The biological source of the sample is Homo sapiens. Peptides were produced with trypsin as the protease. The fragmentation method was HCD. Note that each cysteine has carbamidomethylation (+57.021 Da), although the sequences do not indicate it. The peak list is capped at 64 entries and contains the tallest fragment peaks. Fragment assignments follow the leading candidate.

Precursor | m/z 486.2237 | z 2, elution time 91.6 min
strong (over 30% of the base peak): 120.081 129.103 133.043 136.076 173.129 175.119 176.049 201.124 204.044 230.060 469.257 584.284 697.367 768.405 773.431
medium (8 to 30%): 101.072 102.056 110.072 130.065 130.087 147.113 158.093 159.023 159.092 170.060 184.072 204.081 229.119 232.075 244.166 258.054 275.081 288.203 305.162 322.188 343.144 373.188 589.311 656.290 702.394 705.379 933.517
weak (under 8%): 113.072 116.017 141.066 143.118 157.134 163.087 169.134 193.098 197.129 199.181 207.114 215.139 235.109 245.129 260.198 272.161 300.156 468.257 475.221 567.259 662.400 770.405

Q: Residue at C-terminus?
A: R, arginine.

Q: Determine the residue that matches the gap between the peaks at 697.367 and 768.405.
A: The difference is 71.038, which corresponds to alanine (A), residue mass 71.037.

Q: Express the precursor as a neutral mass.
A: M = (m/z − 1.00728) × 2 = 970.433 Da.

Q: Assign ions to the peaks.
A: 175.119 (y1); 322.188 (y2); 469.257 (y3); 584.284 (y4); 697.367 (y5); 768.405 (y6); 204.044 (b1); 275.081 (b2); 158.093 (y1-17); 305.162 (y2-17); 567.259 (y4-17); 176.049 (a1); 201.124 (internal LD-28); 229.119 (internal LD); 300.156 (internal ALD); 120.081 (imm F); 133.043 (imm C(cam))

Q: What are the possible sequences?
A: {"(+43.01)-CALDFFR": "almost certain"}

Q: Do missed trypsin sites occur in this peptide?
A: There are none.

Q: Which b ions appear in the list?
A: b1 and b2.

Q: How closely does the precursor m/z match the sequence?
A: With a calculated m/z of 486.2238, the error comes to -0.2 ppm.